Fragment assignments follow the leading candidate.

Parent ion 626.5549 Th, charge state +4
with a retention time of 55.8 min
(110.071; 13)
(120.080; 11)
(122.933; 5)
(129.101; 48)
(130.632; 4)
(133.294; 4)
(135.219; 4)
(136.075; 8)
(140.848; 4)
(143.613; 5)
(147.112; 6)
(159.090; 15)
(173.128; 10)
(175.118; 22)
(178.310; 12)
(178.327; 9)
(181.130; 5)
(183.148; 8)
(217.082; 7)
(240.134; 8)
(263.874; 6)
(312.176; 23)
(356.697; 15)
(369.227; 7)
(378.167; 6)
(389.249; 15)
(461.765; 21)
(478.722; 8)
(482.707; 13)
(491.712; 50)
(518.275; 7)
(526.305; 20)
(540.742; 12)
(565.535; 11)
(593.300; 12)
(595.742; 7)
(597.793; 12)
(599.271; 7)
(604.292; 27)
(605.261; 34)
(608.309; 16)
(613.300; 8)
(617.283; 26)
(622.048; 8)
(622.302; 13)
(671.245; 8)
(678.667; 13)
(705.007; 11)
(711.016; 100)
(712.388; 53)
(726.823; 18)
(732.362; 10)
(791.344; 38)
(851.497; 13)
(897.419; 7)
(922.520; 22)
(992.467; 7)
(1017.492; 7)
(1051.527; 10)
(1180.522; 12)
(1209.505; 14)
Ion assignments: 711.016 y18^3, 712.388 y5, 791.344 b14^2, 922.520 y7, 175.118 y1, 461.765 y7^2, 526.305 y4, 726.823 b13^2, 159.090 imm W, 389.249 y3, 356.697 y5^2, 678.667 y17^3, 110.071 imm H, 622.302 p-NH3^4, 120.080 imm F, 565.535 y19^4, 622.048 p-H2O^4, 217.082 a2, 1017.492 y17^2
ID: DEKPPVGFHDSENEPIWHTLR [90%]
Mods: none; Calculated mass: 2502.1928 Da; Precursor error: -0.9 ppm; Intensity explained: 45%; Precursor neutral mass: 2502.190 Da; Stretches of unproven order: D1-E2, P5-N13, P15-I16, T19-L20

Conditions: The study's record names Yarrowia lipolytica and Rhodotorula toruloides. Recorded for this sample: strain: IFO0880; material: cells; method: label-free data-dependent acquisition, Orbitrap Fusion Lumos. Proteolysis was carried out with trypsin. Peptides were fragmented with HCD.